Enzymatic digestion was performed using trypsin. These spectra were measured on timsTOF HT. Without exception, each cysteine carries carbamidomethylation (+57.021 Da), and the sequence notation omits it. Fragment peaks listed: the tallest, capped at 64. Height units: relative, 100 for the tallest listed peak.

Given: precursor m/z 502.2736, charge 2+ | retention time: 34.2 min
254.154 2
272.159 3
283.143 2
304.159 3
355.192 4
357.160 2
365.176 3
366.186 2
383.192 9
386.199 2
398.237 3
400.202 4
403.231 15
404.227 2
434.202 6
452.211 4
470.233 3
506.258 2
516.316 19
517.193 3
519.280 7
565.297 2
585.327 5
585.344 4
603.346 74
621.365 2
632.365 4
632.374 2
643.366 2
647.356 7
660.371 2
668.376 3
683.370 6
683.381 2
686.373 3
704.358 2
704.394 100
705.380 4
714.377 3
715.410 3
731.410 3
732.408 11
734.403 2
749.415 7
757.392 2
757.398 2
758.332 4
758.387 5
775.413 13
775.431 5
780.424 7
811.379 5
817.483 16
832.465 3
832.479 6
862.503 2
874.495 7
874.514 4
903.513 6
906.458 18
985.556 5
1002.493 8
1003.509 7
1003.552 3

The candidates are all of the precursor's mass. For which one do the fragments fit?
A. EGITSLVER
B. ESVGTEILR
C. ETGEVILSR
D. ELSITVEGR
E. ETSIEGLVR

Choice A (EGITSLVER). Totals of matched b and y ions: 7 for A, 1 for B, 1 for C, 2 for D and 1 for E.

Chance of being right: 99%
Interpreted peaks: 272.159 = a_3 | 304.159 = y_2 | 383.192 = b_4-H2O | 386.199 = y_3-NH3 | 403.231 = y_3 | 470.233 = b_5-H2O | 516.316 = y_4 | 585.344 = y_5-H2O | 603.346 = y_5 | 686.373 = y_6-H2O | 704.394 = y_6 | 817.483 = y_7 | 874.495 = y_8